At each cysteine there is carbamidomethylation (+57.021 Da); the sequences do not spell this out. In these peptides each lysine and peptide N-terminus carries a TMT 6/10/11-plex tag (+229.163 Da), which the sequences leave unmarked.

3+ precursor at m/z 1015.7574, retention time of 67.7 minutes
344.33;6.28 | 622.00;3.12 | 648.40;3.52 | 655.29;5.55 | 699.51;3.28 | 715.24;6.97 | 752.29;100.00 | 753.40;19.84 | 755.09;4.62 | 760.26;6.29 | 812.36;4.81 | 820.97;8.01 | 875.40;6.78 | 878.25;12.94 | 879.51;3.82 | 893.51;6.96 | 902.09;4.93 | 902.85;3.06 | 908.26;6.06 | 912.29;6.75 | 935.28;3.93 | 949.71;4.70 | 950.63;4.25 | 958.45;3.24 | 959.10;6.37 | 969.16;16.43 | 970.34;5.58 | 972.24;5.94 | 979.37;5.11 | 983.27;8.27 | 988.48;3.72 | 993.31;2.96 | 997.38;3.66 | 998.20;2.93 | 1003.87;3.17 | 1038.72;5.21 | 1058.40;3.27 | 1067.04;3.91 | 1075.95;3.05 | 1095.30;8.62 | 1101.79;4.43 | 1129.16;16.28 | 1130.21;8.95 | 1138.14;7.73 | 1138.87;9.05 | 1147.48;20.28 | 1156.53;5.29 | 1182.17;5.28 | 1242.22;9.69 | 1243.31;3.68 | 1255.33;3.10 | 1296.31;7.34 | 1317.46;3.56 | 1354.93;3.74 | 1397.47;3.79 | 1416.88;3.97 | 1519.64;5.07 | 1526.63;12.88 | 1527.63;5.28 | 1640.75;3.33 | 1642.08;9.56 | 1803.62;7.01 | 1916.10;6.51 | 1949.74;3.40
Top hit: NPCNYGCSNTEGGYLCGCPPGYYR
Estimated confidence: 99%
Elemental formula: C125[13C]4H186N35[15N]O42S4
Precursor error: -0.3 ppm
Explained intensity: 67%
Cleavages seen: 15 of 23
Neutral mass: 3044.250 Da
Identified fragments: 655.29 y5; 752.29 y6; 912.29 y7; 969.16 y8; 1129.16 y9; 1242.22 y10; 1519.64 y13; 760.26 y13 2+; 875.40 y15 2+; 715.24 b4; 878.25 b5; 935.28 b6; 1095.30 b7; 1182.17 b8; 1296.31 b9; 1397.47 b10; 1526.63 b11; 820.97 b13 2+; 1803.62 b14; 1038.72 b16 2+; 1147.48 b18 2+; 1058.40 b17-H2O 2+; 1138.87 b18-H2O 2+ or b18-NH3 2+; 753.40 y6 isotope; 970.34 y8 isotope; 1130.21 y9 isotope; 1243.31 y10 isotope; 1527.63 b11 isotope

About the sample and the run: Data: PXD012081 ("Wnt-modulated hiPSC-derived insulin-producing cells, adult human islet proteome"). The sample was sourced from Homo sapiens. Sample conditions: run type: fraction series; material: hiPSC-derived pancreatic endocrine cells and adult pancreatic islets (mixed in TMT pool); extract: basic pH reversed-phase peptide fraction. The enzyme used for digestion was trypsin. Measured on Orbitrap Fusion (CID). Fragments were measured at unit resolution, so match them within 0.5 m/z.